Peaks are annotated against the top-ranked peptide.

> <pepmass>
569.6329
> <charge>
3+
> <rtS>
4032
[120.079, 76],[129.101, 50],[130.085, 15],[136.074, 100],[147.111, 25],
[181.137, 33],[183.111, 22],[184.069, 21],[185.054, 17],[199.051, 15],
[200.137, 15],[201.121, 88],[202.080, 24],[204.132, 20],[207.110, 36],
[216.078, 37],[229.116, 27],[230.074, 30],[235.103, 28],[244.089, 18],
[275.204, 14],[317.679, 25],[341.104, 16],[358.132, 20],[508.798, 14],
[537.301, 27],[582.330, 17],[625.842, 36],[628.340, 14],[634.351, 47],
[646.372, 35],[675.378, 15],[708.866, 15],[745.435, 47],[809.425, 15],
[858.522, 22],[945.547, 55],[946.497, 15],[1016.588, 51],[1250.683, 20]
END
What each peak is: 147.11 y1, 275.20 y2, 646.37 y5, 745.44 y6, 858.52 y7, 945.55 y8, 1016.59 y9, 508.80 y9++, 582.33 y10++, 1250.68 y11, 625.84 y11++, 675.38 y12++, 230.07 b2, 358.13 b3, 129.10 y1-H2O, 130.09 y1-NH3, 341.10 b3-NH3, 202.08 a2, 183.11 int SL-H2O, 201.12 int SL, 207.11 int SF-CO, 229.12 int VE, 235.10 int SF, 244.09 int DQ, 120.08 Imm-F
Candidates:
  NDQVSFASLVEELKK	secure, 99%
Modifications: none
Formula: C75H123N19O26
Share of listed intensity explained: 66%
Bond coverage: 11 of 14
Protein: Kinectin (KTN1, Q86UP2)
Protein positions: 787-801
Organism: Homo sapiens
Order not fixed by the main ion series: N1-D2, E11-L13

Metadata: The analysed material came from Homo sapiens. Recorded for this sample: strain: HCA2-hTert; material: primary fibroblasts; genotype: wild type; treatment: heavy SILAC labeling (13C6 Arg, 13C6 Lys); time: 4 days of labeling; medium: SILAC MEM with 15% dialyzed FBS; setting: confluent quiescent culture; fraction: 5. MS2 fragmentation method: HCD.